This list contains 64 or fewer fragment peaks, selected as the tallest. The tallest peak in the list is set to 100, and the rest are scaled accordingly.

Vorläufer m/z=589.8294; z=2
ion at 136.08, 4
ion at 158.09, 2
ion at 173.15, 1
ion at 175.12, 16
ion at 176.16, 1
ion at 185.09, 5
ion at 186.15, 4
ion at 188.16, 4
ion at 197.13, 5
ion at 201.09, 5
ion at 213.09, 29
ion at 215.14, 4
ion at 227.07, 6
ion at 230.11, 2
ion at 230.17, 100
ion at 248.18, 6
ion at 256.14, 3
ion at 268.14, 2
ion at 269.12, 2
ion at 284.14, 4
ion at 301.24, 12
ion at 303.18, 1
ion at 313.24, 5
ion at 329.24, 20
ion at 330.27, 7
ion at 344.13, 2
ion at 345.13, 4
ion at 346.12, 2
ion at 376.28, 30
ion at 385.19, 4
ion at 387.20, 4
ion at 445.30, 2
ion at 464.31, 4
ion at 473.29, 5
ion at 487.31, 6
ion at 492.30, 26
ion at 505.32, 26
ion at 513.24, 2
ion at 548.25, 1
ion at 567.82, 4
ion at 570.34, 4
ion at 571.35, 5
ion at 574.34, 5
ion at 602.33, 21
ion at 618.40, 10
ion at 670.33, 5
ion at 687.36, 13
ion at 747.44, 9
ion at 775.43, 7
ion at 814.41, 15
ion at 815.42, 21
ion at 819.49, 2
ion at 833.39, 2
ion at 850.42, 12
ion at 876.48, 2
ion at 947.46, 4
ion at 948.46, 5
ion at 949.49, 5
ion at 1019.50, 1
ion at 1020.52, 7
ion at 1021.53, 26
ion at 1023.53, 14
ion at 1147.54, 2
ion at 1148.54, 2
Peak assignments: 136.08 = Imm-Y; 158.09 = y1-NH3; 175.12 = y1; 230.17 = cleaved tag; 301.24 = a1; 303.18 = y2; 329.24 = b1; 385.19 = int PWT; 387.20 = y3-NH3; 464.31 = a2; 492.30 = b2; 513.24 = int PWTQ; 548.25 = int YPWT; 571.35 = b3-H2O; 670.33 = y5-NH3; 687.36 = y5; 747.44 = a4; 775.43 = b4; 833.39 = y6-NH3; 850.42 = y6; 876.48 = b5
Call: [TMT6plex]-VYPWTQR (confidence 95%)
Mods: a TMT 6/10/11-plex tag on the N-terminus
Elemental formula: C53[13C]4H84N13[15N]O13
Calculated mass: 1177.6447 Da
Matched intensity: 44%
Bonds covered: 5 of 6
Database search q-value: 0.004
Neutral mass: 1177.644 Da
Specificity: one end was not made by the enzyme
Order not fixed by the main ion series: P3-W4

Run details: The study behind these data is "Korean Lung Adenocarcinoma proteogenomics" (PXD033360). The sample analysed here came from Homo sapiens. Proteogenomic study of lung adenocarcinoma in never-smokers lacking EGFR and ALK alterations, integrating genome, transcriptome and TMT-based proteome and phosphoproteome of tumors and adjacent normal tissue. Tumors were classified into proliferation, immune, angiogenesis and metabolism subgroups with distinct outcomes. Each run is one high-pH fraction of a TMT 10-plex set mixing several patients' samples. Experimental condition: material: lung tissue; clinical group: never-smoker lung adenocarcinoma without EGFR or ALK alteration; extract: tryptic peptides, high-pH reversed-phase fraction, global proteome; fraction: 12. Digested with trypsin. Recorded with HCD fragmentation (instrument: Q Exactive).